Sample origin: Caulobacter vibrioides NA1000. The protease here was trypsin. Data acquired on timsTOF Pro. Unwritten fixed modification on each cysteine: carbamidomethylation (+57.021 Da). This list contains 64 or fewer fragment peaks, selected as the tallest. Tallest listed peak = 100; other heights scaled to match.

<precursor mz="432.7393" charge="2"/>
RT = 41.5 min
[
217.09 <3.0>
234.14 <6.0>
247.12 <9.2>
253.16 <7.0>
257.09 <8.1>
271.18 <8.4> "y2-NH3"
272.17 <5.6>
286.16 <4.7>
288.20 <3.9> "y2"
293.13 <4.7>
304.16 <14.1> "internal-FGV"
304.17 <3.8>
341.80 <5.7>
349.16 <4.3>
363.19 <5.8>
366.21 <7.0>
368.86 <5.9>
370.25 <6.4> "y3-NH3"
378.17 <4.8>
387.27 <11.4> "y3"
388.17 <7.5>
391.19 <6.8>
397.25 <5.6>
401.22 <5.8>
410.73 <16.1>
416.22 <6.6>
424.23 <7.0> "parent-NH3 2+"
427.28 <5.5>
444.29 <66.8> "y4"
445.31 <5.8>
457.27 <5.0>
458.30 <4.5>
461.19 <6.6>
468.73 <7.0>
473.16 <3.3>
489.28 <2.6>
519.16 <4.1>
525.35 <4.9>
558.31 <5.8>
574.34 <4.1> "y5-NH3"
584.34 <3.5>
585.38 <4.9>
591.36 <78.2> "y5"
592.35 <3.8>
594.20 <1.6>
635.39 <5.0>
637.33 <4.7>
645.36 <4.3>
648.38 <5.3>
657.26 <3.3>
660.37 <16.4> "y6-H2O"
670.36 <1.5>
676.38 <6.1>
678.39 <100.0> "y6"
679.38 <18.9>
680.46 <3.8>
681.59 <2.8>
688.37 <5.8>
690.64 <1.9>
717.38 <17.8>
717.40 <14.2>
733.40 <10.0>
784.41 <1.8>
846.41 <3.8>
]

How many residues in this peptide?
7 amino acid residues.

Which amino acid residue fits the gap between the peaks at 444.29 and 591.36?
A residue mass of 147.07, that of phenylalanine (F), matches the observed gap of 147.07.

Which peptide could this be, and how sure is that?
WSFGVLR
Confidence: high, 99%
Other contenders: n/a

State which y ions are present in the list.
y2, y3, y4, y5 and y6.

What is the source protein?
Protein CicA (cicA, B8GX15), residues 54 to 60.